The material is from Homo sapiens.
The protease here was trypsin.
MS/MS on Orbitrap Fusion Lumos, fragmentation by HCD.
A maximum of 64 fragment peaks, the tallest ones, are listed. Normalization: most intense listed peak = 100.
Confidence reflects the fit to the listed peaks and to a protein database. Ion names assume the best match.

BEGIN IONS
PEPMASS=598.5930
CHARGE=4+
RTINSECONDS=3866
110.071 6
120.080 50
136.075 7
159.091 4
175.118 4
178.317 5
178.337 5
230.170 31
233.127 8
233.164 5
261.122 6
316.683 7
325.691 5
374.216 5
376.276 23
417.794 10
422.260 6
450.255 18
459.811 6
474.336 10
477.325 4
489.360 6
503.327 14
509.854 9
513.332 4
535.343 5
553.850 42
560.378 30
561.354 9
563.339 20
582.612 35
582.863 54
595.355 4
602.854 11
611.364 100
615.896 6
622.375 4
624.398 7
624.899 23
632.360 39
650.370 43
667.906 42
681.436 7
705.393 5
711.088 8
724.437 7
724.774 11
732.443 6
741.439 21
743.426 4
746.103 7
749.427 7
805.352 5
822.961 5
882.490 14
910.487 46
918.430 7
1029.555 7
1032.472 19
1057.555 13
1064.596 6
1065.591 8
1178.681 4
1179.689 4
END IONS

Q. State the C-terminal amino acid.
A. Lysine, symbol K.

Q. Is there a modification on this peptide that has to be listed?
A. Yes. Mods: a TMT 6/10/11-plex tag on the N-terminus, deamidation on N9, a TMT 6/10/11-plex tag on K12 and a TMT 6/10/11-plex tag on K15.

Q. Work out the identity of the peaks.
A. 120.080 imm. F, 136.075 imm. Y, 230.170 cleaved tag, 233.127 internal PY-CO, 261.122 internal PY, 376.276 y(1), 422.260 a(2), 450.255 b(2), 459.811 y(4)^2, 503.327 y(5)^2, 535.343 a(3), 553.850 y(6)^2, 561.354 y(3), 563.339 b(3), 602.854 y(7)-NH3^2, 611.364 y(7)^2, 622.375 a(4), 632.360 b(4)-H2O, 650.370 b(4), 667.906 y(8)^2, 741.439 y(9)^2, 882.490 a(6), 910.487 b(6), 1029.555 a(7), 1057.555 b(7)

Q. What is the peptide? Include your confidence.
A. [TMT6plex]-GYISPYFIN[Deamidated]TSK[TMT6plex]GQK[TMT6plex]
Estimated confidence: 0.99

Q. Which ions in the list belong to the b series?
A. b2, b3, b4, b6 and b7.

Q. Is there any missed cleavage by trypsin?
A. The number of missed sites is 1: after K12.

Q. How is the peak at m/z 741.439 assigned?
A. The ion observed at m/z 741.439 is y(9)^2. It represents the last 9 residues (FINTSKGQK), charge 2+.

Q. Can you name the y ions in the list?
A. y1, y3, y4, y5, y6, y7, y8 and y9.